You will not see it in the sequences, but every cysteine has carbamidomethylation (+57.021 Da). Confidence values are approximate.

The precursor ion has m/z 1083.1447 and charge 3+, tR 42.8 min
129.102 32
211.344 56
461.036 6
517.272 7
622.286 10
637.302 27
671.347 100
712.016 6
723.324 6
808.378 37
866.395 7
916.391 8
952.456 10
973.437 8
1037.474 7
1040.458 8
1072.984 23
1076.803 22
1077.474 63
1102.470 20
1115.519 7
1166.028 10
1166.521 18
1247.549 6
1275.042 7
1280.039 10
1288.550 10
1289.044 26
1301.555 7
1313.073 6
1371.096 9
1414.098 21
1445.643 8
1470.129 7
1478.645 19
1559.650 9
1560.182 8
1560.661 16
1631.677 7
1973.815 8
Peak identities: 517.272 -> y5, 622.286 -> b5, 637.302 -> y13++, 671.347 -> y7, 723.324 -> y15++, 808.378 -> y17++, 916.391 -> b7, 952.456 -> y10, 973.437 -> y20++, 1037.474 -> y21++, 1072.984 -> y22++, 1076.803 -> p-H2O+++, 1102.470 -> b8, 1115.519 -> y11, 1166.028 -> y23++, 1166.521 -> y23++ isotope, 1247.549 -> y24++, 1280.039 -> b23-NH3++, 1288.550 -> b23++, 1289.044 -> b23++ isotope, 1301.555 -> b10, 1313.073 -> y25++, 1414.098 -> b26++, 1445.643 -> y15, 1559.650 -> y29++, 1631.677 -> b13, 1973.815 -> b17
Top candidate: KYQSDMYWAQSQDGLGDSAYGSHPGPASSR picked at isotope +1
Estimated confidence: good, 90%
Calculated mass: 3245.4109 Da
Intensity explained: 64%
Bond coverage: 15 of 29
Precursor neutral mass: 3246.412 Da (M+1 peak)

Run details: The sample was prepared from Homo sapiens. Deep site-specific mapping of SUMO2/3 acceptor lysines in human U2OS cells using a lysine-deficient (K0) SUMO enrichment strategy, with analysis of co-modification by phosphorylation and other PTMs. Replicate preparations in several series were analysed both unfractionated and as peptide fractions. Proteolysis was carried out with trypsin. Peptides were fragmented with HCD.